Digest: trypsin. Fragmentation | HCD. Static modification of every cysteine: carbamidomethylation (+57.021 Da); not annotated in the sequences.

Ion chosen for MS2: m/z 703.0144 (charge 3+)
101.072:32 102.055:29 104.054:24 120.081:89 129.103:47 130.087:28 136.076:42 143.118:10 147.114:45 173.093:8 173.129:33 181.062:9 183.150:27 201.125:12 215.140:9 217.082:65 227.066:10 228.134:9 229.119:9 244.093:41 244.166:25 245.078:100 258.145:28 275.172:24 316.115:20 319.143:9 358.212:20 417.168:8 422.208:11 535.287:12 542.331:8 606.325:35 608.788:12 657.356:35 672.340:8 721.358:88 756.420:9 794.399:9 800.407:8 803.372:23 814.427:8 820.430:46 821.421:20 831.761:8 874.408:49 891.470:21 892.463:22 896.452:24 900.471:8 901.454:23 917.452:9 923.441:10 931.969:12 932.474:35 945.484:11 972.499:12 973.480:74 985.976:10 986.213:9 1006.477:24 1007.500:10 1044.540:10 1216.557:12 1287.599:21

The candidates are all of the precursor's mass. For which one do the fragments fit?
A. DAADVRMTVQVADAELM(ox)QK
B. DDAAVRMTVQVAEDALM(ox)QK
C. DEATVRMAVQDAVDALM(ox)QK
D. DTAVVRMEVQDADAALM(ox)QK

C, namely DEATVRMAVQDAVDALM(ox)QK.

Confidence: secure
Identified fragments:
b2	245.078
y6	721.358
b9	973.480
a2	217.082
b8	874.408
y1-18	129.103
y7	820.430
y1	147.114
QD internal	244.093
y5	606.325
y6-64	657.356
TV-28 internal	173.129
imm(Q)	101.072
imm(E)	102.055
y1-17	130.087
y2-17	258.145
y9	1006.477
y16^2	896.452
imm(M)	104.054
y2	275.172
b7	803.372
y8	891.470
b12	1287.599
b3	316.115
y3-64	358.212
b11^2	608.788
y4	535.287
TV internal	201.125
y17^2	931.969
b11	1216.557
y3	422.208
a9	945.484
b2-18	227.066
VQ internal	228.134
b6	672.340
y5-64	542.331
AT internal	173.093
b4	417.168